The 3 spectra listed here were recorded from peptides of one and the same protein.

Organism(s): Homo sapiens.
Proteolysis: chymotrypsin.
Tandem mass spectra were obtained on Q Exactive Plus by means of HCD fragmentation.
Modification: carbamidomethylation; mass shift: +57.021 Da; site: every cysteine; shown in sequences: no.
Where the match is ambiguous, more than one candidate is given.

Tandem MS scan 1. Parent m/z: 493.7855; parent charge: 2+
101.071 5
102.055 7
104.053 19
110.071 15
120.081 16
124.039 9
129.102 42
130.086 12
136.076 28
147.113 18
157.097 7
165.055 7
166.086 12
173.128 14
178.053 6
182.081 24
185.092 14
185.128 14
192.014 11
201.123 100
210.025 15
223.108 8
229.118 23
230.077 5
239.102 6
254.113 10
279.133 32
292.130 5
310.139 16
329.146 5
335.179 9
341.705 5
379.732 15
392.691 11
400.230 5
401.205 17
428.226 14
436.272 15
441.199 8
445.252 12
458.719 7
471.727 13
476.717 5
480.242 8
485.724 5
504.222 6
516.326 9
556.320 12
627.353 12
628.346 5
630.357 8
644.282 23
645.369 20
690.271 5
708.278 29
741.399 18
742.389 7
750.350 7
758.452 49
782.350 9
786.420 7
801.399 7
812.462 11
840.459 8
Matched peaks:
102.055  Imm-E
129.102  y1-H2O
130.086  y1-NH3
147.113  y1
201.123  a2
229.118  b2
379.732  y6(2+)
436.272  y7(2+)
516.326  y4
627.353  b5
628.346  y5-NH3
645.369  y5
741.399  b6
758.452  y6
812.462  a7
840.459  b7
Putative peptide: DILERNVK
Confidence: confident

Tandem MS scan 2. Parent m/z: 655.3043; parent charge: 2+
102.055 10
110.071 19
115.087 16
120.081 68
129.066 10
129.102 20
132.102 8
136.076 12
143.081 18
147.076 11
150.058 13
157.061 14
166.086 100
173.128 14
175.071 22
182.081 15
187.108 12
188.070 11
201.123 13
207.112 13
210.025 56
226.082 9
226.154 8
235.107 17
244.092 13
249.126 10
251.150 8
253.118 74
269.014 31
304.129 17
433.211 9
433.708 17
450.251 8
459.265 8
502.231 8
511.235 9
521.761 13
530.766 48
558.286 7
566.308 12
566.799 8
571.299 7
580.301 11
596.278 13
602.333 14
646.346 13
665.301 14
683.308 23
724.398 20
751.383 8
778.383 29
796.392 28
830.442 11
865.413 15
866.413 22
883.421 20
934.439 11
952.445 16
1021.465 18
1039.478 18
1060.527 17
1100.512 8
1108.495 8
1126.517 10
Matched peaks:
110.071  Imm-H
115.087  a2
120.081  Imm-F
143.081  b2
147.076  internal-SS-CO
157.061  internal-SS-H2O
166.086  y1
173.128  internal-SI-CO
175.071  internal-SS
201.123  internal-SI
235.107  y2-H2O
253.118  y2
433.211  b9-H2O(2+)
596.278  b6
665.301  b7-H2O
683.308  b7
778.383  b8-H2O
796.392  b8
865.413  b9-H2O
883.421  b9
952.445  b10-H2O
1039.478  b11-H2O
1126.517  b12-H2O
Putative peptide: AATQSHSISSSSF
Confidence: confident

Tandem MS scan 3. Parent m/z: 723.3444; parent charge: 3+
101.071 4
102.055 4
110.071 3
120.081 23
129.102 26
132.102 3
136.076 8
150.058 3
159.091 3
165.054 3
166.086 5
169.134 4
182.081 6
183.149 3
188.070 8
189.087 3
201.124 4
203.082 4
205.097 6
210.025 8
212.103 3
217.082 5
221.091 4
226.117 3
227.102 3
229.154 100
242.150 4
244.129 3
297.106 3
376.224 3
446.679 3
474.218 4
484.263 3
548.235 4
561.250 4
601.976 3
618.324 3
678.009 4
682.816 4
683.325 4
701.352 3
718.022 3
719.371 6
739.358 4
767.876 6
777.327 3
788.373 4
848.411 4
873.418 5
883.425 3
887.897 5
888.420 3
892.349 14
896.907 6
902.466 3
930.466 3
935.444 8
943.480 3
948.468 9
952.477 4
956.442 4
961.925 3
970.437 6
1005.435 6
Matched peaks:
102.055  Imm-E
120.081  Imm-F
132.102  y1
189.087  a2
201.124  internal-IS
217.082  b2
229.154  y2
244.129  internal-DK
376.224  y3
446.679  b8(2+)
474.218  b4
561.250  b5
777.327  b7
887.897  b16-H2O(2+)
892.349  b8
896.907  b16(2+)
961.925  b17-NH3(2+)
970.437  b17(2+)
1005.435  b9
Putative peptide: TDKESSEDISETNDKLFPL
Confidence: confident

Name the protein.
Reticulon-3 (RTN3, O95197).

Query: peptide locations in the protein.
AATQSHSISSSSF (6-18), TDKESSEDISETNDKLFPL (279-297), DILERNVK (791-798).

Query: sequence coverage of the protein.
The covered part amounts to 40 of 1032 residues (4%).